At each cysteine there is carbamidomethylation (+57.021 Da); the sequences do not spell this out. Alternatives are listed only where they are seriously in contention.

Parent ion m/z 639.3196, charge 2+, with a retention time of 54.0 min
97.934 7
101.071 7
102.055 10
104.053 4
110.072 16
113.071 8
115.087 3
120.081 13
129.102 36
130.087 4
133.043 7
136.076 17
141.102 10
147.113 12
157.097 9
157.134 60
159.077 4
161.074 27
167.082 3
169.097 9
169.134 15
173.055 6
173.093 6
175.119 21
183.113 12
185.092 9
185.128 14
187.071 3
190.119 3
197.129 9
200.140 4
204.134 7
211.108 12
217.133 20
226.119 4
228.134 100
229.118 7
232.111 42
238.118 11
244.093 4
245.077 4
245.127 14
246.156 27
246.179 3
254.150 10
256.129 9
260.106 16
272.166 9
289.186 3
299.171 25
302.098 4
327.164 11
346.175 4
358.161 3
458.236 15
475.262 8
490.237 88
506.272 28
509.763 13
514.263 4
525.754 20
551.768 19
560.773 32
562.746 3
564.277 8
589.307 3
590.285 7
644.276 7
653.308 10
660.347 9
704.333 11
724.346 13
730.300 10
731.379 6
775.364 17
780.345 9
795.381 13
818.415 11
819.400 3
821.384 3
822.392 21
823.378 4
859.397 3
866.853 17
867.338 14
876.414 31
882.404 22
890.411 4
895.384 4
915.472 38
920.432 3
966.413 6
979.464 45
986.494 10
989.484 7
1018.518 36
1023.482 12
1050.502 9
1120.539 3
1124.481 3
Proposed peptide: LNAPSAAM(ox)PYAR (very high)
Chemical formula: C55H88N16O17S | Theoretical neutral mass: 1276.6234 Da | From protein: Angiotensin-converting enzyme (NEMVEDRAFT_v1g240958, A7RVF2) | Measured neutral mass: 1276.625 Da | Order taken from the database: L1-N2, P4-S5, P9-Y10
Ions assigned: 175.119 = y1, 246.156 = y2, 506.272 = y4, 653.308 = y5, 724.346 = y6, 795.381 = y7, 979.464 = y9, 490.237 = y9++, 1050.502 = y10, 525.754 = y10++, 228.134 = b2, 299.171 = b3, 589.307 = y5-CH4SO, 660.347 = y6-CH4SO, 731.379 = y7-CH4SO, 818.415 = y8-CH4SO, 915.472 = y9-CH4SO, 458.236 = y9-CH4SO++, 211.108 = b2-NH3, 200.140 = a2, 238.118 = int(APS-H2O), 256.129 = int(APS), 327.164 = int(APSA), 104.053 = imm. M, 136.076 = imm. Y

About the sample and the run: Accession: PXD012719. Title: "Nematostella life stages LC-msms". Source species: Nematostella vectensis. The sample was digested using trypsin. Instrument: Q Exactive (fragmentation by HCD).